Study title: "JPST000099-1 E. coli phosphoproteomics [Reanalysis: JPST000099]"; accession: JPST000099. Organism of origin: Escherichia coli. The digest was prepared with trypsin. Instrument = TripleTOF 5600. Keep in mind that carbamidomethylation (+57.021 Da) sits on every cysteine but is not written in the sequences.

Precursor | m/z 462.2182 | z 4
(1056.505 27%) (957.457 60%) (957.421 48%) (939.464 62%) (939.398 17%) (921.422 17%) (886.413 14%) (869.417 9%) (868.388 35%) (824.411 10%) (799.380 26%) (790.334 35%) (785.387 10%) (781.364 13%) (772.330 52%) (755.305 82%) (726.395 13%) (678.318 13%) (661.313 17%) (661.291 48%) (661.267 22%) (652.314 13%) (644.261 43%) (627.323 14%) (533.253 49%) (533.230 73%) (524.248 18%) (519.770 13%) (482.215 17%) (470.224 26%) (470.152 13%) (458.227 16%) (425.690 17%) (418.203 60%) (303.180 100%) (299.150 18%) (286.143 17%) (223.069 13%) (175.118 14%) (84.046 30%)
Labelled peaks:
175.118 → y1
303.180 → y2
418.203 → y3
533.230 → y4
661.291 → y5
790.334 → y6
524.248 → b5
652.314 → b6
799.380 → b7
886.413 → b8
957.457 → b9
1056.505 → b10
772.330 → b14²⁺
644.261 → y5-NH3
781.364 → b7-H2O
868.388 → b8-H2O
470.224 → b9-H2O²⁺
Peptide call: DGTIHQFSAVEQDDQR 90%
Elemental formula: C76H116N24O30
Calculated mass: 1844.8289 Da
Precursor error: +8.0 ppm
Intensity explained: 55%
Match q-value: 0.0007
Organism: Escherichia coli
Measured neutral mass: 1844.844 Da
Residues the ladder does not order: D1-H5